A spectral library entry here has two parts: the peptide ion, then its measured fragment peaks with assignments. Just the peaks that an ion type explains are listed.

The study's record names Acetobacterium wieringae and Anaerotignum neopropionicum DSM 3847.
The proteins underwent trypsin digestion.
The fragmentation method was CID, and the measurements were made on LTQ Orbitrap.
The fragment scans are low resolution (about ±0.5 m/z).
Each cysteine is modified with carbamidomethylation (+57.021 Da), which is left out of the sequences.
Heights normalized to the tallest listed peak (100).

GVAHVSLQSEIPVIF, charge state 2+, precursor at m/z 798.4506
279.1 , 3 "y2";
475.2 , 28 "y4";
561.4 , 3 "b11++";
588.3 , 3 "y5";
650.7 , 10 "b13-NH3++ or b13-H2O++";
659.6 , 53 "b13++";
664.3 , 3 "b7";
707.1 , 19 "b14-H2O++ or b14-NH3++";
716.0 , 72 "b14++";
1008.4 , 6 "b10";
1121.6 , 100 "b11";
1122.5 , 38 "b11 iso1";
1317.6 , 12 "b13";
1318.7 , 8 "b13 iso1"
ID confidence: almost certain, 99%

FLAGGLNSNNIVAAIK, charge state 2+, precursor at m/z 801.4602
260.3 , 8 "y2";
331.3 , 9 "y3";
402.3 , 18 "y4";
446.3 , 7 "b5";
501.4 , 16 "y5";
531.3 , 16 "a6";
541.2 , 11 "b6-H2O";
559.3 , 18 "b6";
614.5 , 7 "y6";
656.5 , 10 "b7-NH3";
662.7 , 32 "y14-H2O++";
671.5 , 61 "y14++";
673.3 , 8 "b7";
728.5 , 11 "y7";
792.2 , 35 "parent-H2O++";
842.6 , 23 "y8";
929.6 , 52 "y9";
1043.6 , 100 "y10";
1084.4 , 14 "b11-NH3";
1101.5 , 10 "b11";
1156.5 , 20 "y11";
1213.5 , 22 "y12";
1270.5 , 36 "y13";
1324.7 , 11 "b14-H2O or y14-NH3";
1341.8 , 22 "y14";
1342.5 , 13 "b14";
1438.6 , 7 "b15-NH3";
1455.8 , 17 "b15"
ID confidence: almost certain, 99%

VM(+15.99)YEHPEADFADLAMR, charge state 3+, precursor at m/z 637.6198
247.2 , 5 "b2";
306.2 , 4 "y2";
377.2 , 15 "y3";
487.4 , 5 "b8++";
490.3 , 22 "y4";
544.9 , 23 "b9++";
605.4 , 46 "y5";
606.3 , 8 "y5 iso1";
618.3 , 36 "y11++ or b10++";
676.3 , 42 "y6 or b5";
687.1 , 18 "y12++";
711.5 , 19 "b12++";
751.6 , 8 "y13++";
768.0 , 6 "b13++";
803.4 , 4 "b14++";
833.0 , 100 "y14++";
906.7 , 49 "y15++";
1009.6 , 9 "y9";
1235.6 , 10 "y11 or b10"
ID confidence: almost certain, 99%